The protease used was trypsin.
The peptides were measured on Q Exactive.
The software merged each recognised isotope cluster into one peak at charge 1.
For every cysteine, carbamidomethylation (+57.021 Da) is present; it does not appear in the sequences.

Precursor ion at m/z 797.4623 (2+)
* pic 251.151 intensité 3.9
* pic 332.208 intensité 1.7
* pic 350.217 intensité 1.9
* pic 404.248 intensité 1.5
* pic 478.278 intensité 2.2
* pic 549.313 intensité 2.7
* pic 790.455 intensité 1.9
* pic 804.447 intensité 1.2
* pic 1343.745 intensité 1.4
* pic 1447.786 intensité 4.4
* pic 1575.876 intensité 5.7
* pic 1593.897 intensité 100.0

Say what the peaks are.
251.151 -> b_2 | 332.208 -> b_3-H2O | 350.217 -> b_3 | 404.248 -> y_3 | 478.278 -> b_4 | 549.313 -> b_5 | 790.455 -> b_7 | 804.447 -> y_7 | 1343.745 -> y_12 | 1447.786 -> b_13 | 1593.897 -> p

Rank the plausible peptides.
#1 HLVQALQASLEKEK (prob. 99%)

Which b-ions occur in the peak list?
b2, b3, b4, b5, b7 and b13.

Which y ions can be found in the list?
y3, y7 and y12.

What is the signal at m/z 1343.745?
Ion: y_12. m/z: 1343.745. Corresponds to the last 12 residues (VQALQASLEKEK), charge 1+.